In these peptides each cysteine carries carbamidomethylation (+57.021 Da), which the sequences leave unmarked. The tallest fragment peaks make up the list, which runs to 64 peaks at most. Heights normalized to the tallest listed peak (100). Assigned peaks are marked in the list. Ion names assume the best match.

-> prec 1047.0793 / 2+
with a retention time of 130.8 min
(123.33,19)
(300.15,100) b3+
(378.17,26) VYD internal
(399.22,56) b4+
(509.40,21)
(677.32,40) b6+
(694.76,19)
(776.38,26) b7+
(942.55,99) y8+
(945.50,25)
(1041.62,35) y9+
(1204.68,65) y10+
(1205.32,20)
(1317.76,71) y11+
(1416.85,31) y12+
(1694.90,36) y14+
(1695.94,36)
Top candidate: DAIVYDVIYVPLETELIK (probable)
Modified residues: none; Chemical formula: C99H157N19O30; Calculated monoisotopic mass: 2092.1344 Da; Precursor error: +4.6 ppm; Share of listed intensity explained: 81%; Bonds covered: 7 of 17; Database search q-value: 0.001; Precursor neutral mass: 2092.144 Da; Order not fixed by the main ion series: D1-I3, Y5-D6, P11-K18

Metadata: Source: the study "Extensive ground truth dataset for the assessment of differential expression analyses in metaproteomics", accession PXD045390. The digest was prepared with trypsin. Instrument used: Orbitrap Exploris 480. Fragmentation used: HCD.